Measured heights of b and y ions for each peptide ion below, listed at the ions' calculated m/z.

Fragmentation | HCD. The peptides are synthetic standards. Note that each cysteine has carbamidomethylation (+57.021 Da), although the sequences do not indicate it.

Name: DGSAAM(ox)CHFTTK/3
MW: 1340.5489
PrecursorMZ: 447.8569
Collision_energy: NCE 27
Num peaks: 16
147.113 24 y1
173.056 36 b2
248.160 17 y2
260.088 7 b3
349.208 16 y3
397.187 7 y6²⁺
470.704 38 y7²⁺
496.277 14 y4
506.223 100 y8²⁺
541.742 56 y9²⁺
585.258 44 y10²⁺
613.768 38 y11²⁺
633.336 15 y5
793.366 20 y6
940.402 8 y7
1011.439 6 y8

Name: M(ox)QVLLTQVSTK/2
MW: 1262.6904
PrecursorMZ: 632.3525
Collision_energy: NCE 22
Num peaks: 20
147.113 4 y1
248.160 7 y2
276.101 79 b2
335.193 24 y3
375.170 100 b3
434.261 11 y4
445.271 1 y8²⁺
488.254 37 b4
494.806 1 y9²⁺
558.835 1 y10²⁺
562.320 15 y5
601.338 24 b5
663.367 59 y6
702.385 5 b6
776.451 56 y7
830.444 3 b7
889.535 99 y8
929.512 8 b8
988.604 58 y9
1116.662 3 y10

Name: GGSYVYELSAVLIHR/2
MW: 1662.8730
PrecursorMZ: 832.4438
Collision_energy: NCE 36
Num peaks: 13
175.119 43 y1
202.082 15 b3
312.178 20 y2
365.146 16 b4
425.262 9 y3
538.346 20 y4
637.414 11 y5
708.452 20 y6
795.484 61 y7
908.568 49 y8
1037.610 49 y9
1200.674 100 y10
1299.742 21 y11